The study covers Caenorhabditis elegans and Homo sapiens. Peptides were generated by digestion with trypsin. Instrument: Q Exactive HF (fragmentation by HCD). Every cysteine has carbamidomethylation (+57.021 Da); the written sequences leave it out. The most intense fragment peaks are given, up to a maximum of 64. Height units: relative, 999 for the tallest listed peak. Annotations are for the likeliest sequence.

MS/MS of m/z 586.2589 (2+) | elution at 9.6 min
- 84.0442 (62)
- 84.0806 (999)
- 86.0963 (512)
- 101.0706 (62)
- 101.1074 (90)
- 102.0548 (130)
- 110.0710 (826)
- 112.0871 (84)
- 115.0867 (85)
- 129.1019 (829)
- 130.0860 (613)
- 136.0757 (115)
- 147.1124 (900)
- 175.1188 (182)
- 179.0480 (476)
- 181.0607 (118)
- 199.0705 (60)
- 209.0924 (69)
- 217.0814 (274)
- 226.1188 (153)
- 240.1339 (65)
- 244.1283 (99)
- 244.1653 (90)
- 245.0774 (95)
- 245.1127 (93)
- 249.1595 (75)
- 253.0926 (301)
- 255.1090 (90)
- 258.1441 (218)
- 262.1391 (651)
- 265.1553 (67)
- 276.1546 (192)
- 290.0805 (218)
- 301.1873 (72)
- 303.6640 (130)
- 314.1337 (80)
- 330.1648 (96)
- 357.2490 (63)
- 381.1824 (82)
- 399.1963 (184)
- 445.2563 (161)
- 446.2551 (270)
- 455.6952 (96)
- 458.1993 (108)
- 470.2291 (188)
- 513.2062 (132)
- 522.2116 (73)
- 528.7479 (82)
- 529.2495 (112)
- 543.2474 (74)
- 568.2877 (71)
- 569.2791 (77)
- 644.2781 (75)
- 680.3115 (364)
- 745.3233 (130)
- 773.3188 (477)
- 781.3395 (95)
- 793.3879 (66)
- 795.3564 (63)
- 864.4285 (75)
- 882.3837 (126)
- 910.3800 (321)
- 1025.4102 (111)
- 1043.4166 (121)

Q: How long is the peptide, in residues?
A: Residue count: 9.

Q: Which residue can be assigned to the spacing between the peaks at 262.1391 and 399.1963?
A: Peak-to-peak difference 137.0572; matches histidine (H), residue mass 137.0589.

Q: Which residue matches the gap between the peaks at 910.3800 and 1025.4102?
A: Gap: 115.0302 | Match: aspartate (D) | Residue mass: 115.0269

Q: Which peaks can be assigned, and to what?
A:
84.0442 imm E-H2O
84.0806 imm K-NH3
101.1074 imm K
102.0548 imm E
110.0710 imm H
112.0871 imm R-NH3
129.1019 y_1-H2O
130.0860 y_1-NH3
147.1124 y_1
217.0814 a_2
244.1283 y_2-H2O
245.0774 b_2
245.1127 y_2-NH3
253.0926 internal-HD
262.1391 y_2
314.1337 b_5-NH3++
381.1824 y_3-H2O
399.1963 y_3
455.6952 b_7++
458.1993 b_4
513.2062 b_8++
528.7479 y_8++
529.2495 internal-EGRW
644.2781 b_5
745.3233 a_6
773.3188 b_6
882.3837 a_7
910.3800 b_7
1025.4102 b_8

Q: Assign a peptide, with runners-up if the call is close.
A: DEGRWEHDK
Match confidence: firm, 99%

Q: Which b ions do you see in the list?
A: b2, b4, b5, b6, b7 and b8.

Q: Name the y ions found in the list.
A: y1, y2, y3 and y8.